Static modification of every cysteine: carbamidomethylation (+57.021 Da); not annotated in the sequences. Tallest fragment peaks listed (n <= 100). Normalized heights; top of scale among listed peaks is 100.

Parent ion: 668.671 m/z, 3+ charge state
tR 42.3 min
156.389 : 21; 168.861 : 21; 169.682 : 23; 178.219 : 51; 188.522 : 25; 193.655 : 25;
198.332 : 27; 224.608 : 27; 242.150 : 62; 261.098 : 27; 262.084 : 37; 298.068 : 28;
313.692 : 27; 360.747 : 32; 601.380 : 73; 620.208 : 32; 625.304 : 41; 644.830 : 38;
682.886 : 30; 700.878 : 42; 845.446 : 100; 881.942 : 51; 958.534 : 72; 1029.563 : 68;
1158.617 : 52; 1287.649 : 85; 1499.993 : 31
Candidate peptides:
1. IQM[Oxidation]NTIEEAIEDIRQGK (prob. 99%)
Elemental formula: C83H142N24O31S
Theoretical neutral mass: 2002.9994 Da
From protein: 3,4-dihydroxy-2-butanone 4-phosphate synthase (ribB, A5FI32)
Species: Flavobacterium johnsoniae
Order not shown by the fragments: I1-Q2, M3-T5, E11-D12, I13-K17
Matched peaks: y5 at 601.380, y7 at 845.446, y8 at 958.534, y9 at 1029.563, y10 at 1158.617, y11 at 1287.649, y12(2+) at 700.878, y15(2+) at 881.942, b2 at 242.150, internal-M[Oxidation]N at 262.084

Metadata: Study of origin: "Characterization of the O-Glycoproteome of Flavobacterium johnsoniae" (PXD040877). The analysed material came from Flavobacterium johnsoniae UW101. The sample: strain: UW101; extract: SDS-PAGE gel bands, trypsin digest. Digestion enzyme: trypsin. Acquired on Orbitrap Fusion Lumos.